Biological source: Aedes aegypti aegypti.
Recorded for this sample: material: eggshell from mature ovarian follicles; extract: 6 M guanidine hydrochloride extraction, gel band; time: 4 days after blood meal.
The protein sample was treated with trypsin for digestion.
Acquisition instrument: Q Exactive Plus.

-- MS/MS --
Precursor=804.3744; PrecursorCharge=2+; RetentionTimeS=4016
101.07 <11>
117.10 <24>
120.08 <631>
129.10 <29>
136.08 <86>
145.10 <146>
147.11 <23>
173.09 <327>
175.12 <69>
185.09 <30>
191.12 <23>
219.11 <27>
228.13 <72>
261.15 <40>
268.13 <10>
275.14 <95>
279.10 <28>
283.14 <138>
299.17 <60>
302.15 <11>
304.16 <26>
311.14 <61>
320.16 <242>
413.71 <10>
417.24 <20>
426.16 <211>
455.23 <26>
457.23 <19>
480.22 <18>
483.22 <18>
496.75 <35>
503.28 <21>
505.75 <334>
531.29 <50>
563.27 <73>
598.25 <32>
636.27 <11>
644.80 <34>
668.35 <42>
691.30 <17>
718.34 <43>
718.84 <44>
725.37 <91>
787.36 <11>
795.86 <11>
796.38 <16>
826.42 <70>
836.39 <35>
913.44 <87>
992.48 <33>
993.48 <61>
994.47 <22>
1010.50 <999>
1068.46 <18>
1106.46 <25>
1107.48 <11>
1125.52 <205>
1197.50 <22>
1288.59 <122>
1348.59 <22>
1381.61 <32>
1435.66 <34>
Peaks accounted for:
mz,ion
175.12,y1 +R
304.16,y2 +E
417.24,y3 +L
531.29,y4 +N
668.35,y5 +H
725.37,y6 +G
826.42,y7 +T
413.71,y7++
913.44,y8 +S
457.23,y8++
1010.50,y9 +P
505.75,y9++
1125.52,y10 +D
563.27,y10++
1288.59,y11 +Y
644.80,y11++
1435.66,y12 +F
718.34,y12++
173.09,b2 +TA
320.16,b3 +F
483.22,b4 +Y
598.25,b5 +D
496.75,y9-H2O++
302.15,b3-H2O
145.10,a2
455.23,a4
795.86,p-NH3++
185.09,int. PS
191.12,int. AF-CO
219.11,int. AF
228.13,int. NL
279.10,int. YD
283.14,int. FY-CO
311.14,int. FY
426.16,int. FYD
480.22,int. PSTGH
120.08,imm F
136.08,imm Y
718.84,y12++ iso1
Assignment: TAFYDPSTGHNLER, probability 99%
Chemical formula: C70H102N20O24; Monoisotopic mass: 1606.7376 Da; Intensity explained: 88%; Cleavages seen: 12 of 13; Order taken from the database: T1-A2